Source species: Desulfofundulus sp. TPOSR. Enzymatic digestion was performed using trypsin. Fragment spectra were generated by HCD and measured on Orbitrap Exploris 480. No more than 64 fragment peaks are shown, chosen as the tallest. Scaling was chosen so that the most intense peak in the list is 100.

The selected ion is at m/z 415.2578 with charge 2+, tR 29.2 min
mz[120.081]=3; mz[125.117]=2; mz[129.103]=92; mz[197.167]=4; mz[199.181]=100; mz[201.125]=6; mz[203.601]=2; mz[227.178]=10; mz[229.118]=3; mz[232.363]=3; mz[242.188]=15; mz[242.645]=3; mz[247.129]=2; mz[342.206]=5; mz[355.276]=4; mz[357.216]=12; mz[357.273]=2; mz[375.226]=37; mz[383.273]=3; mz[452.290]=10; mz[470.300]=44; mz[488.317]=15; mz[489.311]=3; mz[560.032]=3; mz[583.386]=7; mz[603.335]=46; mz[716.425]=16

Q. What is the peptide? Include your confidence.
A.
#1 LIDIKLD, 99%

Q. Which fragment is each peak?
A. 199.181 a2 | 603.335 y5 | 470.300 y4-H2O | 375.226 y3 | 716.425 y6 | 488.317 y4 | 242.188 int. IK | 357.216 y3-H2O | 227.178 b2 | 583.386 b5 | 342.206 b3 | 355.276 int. IKL | 229.118 y2-H2O | 247.129 y2

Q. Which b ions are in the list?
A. b2, b3 and b5.

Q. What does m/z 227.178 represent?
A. mz=227.178; ion=b2; description=the first 2 residues (LI), charge 1+

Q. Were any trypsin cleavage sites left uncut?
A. Yes, 1; the enzyme did not cut after K5.

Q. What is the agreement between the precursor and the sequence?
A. Expected m/z 415.2551; deviation +6.5 ppm.